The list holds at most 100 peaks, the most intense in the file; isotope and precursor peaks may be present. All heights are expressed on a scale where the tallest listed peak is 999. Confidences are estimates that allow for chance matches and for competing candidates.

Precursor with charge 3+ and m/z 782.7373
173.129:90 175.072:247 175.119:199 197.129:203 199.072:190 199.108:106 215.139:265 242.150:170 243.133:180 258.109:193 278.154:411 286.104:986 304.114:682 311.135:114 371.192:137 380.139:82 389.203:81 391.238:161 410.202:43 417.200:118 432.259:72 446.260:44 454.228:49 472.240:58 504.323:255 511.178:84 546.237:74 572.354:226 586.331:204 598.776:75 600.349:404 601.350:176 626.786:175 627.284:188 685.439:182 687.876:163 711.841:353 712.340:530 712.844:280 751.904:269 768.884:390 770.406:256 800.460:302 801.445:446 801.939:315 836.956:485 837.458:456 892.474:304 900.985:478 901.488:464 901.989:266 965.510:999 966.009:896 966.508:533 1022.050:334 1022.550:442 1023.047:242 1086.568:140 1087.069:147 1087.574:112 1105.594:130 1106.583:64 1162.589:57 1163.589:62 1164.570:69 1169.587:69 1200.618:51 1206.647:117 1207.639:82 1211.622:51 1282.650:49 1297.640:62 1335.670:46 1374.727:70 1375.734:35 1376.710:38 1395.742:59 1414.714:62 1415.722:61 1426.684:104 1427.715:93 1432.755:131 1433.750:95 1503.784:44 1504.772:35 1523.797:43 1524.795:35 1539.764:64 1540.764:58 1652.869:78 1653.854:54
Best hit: SSEIEQAVQSLDRNGIDLLMK
ID confidence: secure, 99%
Mass error: +0.2 ppm | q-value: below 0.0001 | Taxon: Mus musculus | Precursor neutral mass: 2345.190 Da
Assigned peaks: b2 (175.072) | int EI-CO (215.139) | int EI (243.133) | int EQ (258.109) | y2 (278.154) | b3-H2O (286.104) | b3 (304.114) | int IEQ (371.192) | a4 (389.203) | y3 (391.238) | b4 (417.200) | y4 (504.323) | b5 (546.237) | y12^2 (687.876) | y13^2 (751.904) | y14^2 (801.445) | y15^2 (836.956) | y15^2 isotope (837.458) | y16-NH3^2 (892.474) | y16^2 (900.985) | y16^2 isotope (901.488) | y16^2 2nd isotope (901.989) | y17^2 (965.510) | y17^2 isotope (966.009) | y17^2 2nd isotope (966.508) | y18^2 (1022.050) | y18^2 isotope (1022.550) | y18^2 2nd isotope (1023.047) | y19^2 (1086.568) | y19^2 isotope (1087.069) | y19^2 2nd isotope (1087.574) | b13-NH3 (1426.684)

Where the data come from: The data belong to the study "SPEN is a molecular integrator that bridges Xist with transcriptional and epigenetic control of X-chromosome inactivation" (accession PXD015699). Biological source: Mus musculus. Sample conditions: material: nuclear extract; extract: GFP-trap immunoprecipitate. Cleaved with trypsin. The measurements used Q Exactive HF-X as the mass spectrometer and HCD for fragmentation.